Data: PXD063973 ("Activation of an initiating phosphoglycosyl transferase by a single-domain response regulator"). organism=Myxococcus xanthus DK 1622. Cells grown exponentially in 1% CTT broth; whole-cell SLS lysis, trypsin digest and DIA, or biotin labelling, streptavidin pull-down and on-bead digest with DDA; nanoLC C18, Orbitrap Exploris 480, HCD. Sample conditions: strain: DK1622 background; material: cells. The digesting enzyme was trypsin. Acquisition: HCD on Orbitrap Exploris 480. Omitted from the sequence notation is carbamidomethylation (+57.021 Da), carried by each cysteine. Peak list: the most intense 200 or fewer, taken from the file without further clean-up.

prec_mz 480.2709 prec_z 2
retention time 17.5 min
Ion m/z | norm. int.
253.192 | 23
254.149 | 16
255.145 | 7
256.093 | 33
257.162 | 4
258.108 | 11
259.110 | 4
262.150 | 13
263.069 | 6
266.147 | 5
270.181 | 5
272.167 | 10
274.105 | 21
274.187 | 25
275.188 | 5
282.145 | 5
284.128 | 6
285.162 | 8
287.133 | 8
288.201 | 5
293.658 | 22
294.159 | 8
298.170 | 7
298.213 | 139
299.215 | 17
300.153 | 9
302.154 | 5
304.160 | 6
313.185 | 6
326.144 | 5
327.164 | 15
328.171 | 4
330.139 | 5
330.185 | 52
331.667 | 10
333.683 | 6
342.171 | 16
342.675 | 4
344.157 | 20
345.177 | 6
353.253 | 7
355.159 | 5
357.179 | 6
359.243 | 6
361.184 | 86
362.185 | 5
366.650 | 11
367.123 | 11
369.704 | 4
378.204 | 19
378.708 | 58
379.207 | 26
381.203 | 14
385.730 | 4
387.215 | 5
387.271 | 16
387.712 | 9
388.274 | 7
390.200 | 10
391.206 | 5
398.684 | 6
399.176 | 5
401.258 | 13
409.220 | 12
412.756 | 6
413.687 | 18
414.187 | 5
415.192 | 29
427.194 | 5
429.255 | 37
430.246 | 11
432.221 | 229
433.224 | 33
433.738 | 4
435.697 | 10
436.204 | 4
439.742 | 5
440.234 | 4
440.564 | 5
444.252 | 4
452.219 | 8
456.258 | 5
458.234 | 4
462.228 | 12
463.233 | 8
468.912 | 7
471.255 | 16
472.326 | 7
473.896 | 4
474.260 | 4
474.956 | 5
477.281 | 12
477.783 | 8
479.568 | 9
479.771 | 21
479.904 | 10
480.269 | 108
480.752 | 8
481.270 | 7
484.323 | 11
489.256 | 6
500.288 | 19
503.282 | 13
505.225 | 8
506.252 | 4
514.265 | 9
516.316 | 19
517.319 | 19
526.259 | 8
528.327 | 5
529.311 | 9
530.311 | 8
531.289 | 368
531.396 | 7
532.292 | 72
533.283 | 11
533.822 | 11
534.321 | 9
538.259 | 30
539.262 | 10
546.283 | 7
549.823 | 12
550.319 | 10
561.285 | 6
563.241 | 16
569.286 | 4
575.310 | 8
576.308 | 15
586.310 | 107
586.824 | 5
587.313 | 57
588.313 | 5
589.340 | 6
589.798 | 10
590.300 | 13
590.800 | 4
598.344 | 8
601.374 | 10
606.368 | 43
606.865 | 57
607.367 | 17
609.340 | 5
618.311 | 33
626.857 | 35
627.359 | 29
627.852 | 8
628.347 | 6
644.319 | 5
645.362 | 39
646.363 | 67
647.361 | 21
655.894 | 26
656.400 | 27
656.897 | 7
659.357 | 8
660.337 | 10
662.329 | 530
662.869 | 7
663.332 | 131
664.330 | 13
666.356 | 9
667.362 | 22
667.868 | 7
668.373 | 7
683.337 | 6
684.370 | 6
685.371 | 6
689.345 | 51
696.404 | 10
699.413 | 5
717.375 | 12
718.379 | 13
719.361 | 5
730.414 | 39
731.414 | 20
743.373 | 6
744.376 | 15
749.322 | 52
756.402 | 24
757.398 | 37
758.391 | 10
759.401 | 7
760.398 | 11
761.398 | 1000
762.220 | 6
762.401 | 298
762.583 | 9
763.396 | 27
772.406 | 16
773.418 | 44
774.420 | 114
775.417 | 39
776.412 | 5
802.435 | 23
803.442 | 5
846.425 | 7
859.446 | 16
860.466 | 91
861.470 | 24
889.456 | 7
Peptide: VVVMVAGER [almost certain]
Formula: C41H74N12O12S | Monoisotopic mass: 958.5270 Da | Precursor mass error: +0.3 ppm | Intensity explained: 59% | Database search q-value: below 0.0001 | Protein match: General secretory system II protein E, N-terminal domain protein (MXAN_1090, Q1DDC3) | Organism: Myxococcus xanthus
Fragment annotation:
y7+: 761.398
y6+: 662.329
y5+: 531.289
y7+ isotope: 762.401
y4+: 432.221
b3+: 298.213
y6+ isotope: 663.332
precursor++: 480.269
y8+: 860.466
y3+: 361.184
y5+ isotope: 532.292
int. VVM: 330.185
b4+: 429.255
y4+ isotope: 433.224
y4-NH3+: 415.192
y8+ isotope: 861.470
y3-NH3+: 344.157
b3+ isotope: 299.215
y7-NH3+: 744.376
y7++: 381.203
y6+ 2nd isotope: 664.330
a4+: 401.258
int. AGE: 258.108
y6++: 331.667
y5-NH3+: 514.265
y2-NH3+: 287.133
int. VAGE: 357.179
y2+: 304.160
y3+ isotope: 362.185
int. MVA: 302.154
y6-H2O+: 644.319
y5++: 266.147
b5+: 528.327
int. AGE isotope: 259.110
Probably mixed in: LEVLGDEGK, charge 2, m/z 480.26; its peaks: y5+ 505.225, y6+ 618.311, y7+ 717.375, y8+ 846.425